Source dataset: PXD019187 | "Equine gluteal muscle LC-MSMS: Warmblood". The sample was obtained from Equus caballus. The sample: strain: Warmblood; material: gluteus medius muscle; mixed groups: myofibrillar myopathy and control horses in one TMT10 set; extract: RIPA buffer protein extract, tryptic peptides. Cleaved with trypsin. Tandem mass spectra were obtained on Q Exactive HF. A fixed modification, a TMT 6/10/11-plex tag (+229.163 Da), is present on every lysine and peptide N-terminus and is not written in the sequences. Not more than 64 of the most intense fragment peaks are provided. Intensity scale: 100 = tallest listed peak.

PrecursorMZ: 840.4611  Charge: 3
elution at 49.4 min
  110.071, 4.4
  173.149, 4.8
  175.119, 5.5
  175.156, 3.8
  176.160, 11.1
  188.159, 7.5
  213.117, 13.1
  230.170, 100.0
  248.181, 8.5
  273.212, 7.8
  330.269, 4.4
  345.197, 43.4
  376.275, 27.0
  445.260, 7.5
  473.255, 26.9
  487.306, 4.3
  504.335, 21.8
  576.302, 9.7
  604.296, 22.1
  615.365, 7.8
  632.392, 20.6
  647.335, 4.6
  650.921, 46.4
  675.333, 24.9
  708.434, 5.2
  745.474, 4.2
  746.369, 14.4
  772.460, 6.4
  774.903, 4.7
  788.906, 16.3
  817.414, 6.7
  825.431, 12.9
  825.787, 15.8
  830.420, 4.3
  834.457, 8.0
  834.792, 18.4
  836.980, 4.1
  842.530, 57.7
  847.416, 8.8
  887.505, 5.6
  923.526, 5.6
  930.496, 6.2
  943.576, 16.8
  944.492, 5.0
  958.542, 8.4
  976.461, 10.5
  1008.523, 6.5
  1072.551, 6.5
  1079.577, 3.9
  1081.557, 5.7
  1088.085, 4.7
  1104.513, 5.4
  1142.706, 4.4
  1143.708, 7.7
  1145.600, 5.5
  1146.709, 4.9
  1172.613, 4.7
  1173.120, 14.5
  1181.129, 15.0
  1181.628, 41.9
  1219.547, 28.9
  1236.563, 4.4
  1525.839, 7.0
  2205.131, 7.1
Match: DQMAATEQDKTPLQQK (prob. 0.99)
Elemental formula: C99[13C]12H186N25[15N]3O35S; Monoisotopic mass: 2518.3670 Da; Intensity explained: 72%; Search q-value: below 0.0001; Protein match: Calcium-transporting ATPase (ATP2A1, A0A5F5PZQ9); Protein positions: 237-252; Precursor neutral mass: 2518.361 Da; Order not shown by the fragments: none
Fragment assignments: 376.275 y1; 504.335 y2; 632.392 y3; 745.474 y4; 842.530 y5; 943.576 y6; 650.921 y7(2+); 708.434 y8(2+); 772.460 y9(2+); 836.980 y10(2+); 887.505 y11(2+); 958.542 y13(2+); 1088.085 y15(2+); 345.197 b1; 473.255 b2; 604.296 b3; 675.333 b4; 746.369 b5; 847.416 b6; 976.461 b7; 1104.513 b8; 1219.547 b9; 788.906 b10(2+); 944.492 b13(2+); 1008.523 b14(2+); 1072.551 b15(2+); 487.306 y2-17; 615.365 y3-17; 1079.577 y15-17(2+); 830.420 b11-18(2+); 445.260 a2; 576.302 a3; 647.335 a4; 834.457 parent-18(3+); 834.792 parent-17(3+); 230.170 cleaved tag